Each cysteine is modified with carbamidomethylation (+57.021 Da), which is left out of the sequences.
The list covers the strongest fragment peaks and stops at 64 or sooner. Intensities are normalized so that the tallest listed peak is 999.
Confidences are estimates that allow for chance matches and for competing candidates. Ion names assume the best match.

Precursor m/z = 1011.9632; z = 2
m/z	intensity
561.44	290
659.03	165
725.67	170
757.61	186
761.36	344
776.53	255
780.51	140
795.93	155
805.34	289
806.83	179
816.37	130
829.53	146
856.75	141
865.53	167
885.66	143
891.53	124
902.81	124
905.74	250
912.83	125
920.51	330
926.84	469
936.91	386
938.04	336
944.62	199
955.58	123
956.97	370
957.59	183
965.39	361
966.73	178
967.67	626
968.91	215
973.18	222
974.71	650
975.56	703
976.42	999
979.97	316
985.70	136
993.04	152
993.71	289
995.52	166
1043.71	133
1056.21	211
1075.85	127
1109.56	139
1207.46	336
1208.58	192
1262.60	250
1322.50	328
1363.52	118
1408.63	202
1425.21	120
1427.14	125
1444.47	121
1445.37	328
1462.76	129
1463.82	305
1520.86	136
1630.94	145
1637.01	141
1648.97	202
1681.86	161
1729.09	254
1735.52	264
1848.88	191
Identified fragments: y7 at 761.36, b8 at 816.37, b10-NH3 at 973.18, y10 at 976.42, y13 at 1207.46, y13 M+1 at 1208.58, b14 at 1262.60, y14 at 1322.50, b15 at 1363.52, b16-H2O at 1444.47, b16 at 1462.76, b19 at 1735.52, b20 at 1848.88
Best match: DVEAASQDSSGSGATVGESLR, 99%
Modified residues: none; Elemental formula: C79H131N25O37; Monoisotopic mass: 2021.9138 Da; Error: -1.0 ppm; Matched intensity: 23%; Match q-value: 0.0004; Source protein: HECT-type E3 ubiquitin transferase (KP509_29G011900, A0A8T2R5R0); Organism: Ceratopteris richardii; Measured neutral mass: 2021.912 Da; Residues the ladder does not order: D1-Q7, S9-G11, S12-A14, G17-S19

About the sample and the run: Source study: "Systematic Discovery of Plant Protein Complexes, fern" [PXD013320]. Sampled organism(s): Ceratopteris richardii. Sample conditions: run type: fraction series; material: frond extract; extract: native extract, size exclusion chromatography. Proteins were subjected to digestion with trypsin. Mass spectrometer: Orbitrap Fusion. Low-resolution MS/MS; allow 0.5 m/z on fragment masses.